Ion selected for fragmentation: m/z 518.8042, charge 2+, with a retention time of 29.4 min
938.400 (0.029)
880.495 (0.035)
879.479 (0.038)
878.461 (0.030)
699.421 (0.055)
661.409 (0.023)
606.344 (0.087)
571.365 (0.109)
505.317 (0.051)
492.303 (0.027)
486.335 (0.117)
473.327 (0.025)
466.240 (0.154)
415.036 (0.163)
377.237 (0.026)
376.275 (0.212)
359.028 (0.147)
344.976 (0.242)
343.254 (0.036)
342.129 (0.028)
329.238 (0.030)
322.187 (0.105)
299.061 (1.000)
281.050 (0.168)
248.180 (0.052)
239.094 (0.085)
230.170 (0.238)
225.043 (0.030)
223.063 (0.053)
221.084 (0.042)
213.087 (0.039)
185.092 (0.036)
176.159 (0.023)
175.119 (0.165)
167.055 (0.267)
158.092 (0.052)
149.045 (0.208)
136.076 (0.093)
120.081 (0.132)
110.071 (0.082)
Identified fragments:
175.119  y1
466.240  y4
343.254  b1
571.365  b3
699.421  b5
158.092  y1-NH3
136.076  imm. Y
230.170  whole tag
Possible sequences:
  (tmt)-LLDAGYR | probable
Modified residues: a TMT 6/10/11-plex tag on the N-terminus; Error: +2.2 ppm; Backbone bonds with an ion: 4 of 6; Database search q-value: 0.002; Taxon: Oceanidesulfovibrio marinus; Precursor neutral mass: 1035.594 Da; Stretches of unproven order: L2-D3, A4-G5

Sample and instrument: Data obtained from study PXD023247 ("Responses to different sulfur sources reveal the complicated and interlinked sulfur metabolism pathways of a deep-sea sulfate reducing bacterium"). Species: Oceanidesulfovibrio marinus. Sample details: run type: fraction series; strain: CS1; material: cells. Peptides were generated by digestion with trypsin. Tandem mass spectra were obtained on Q Exactive Plus by means of HCD fragmentation.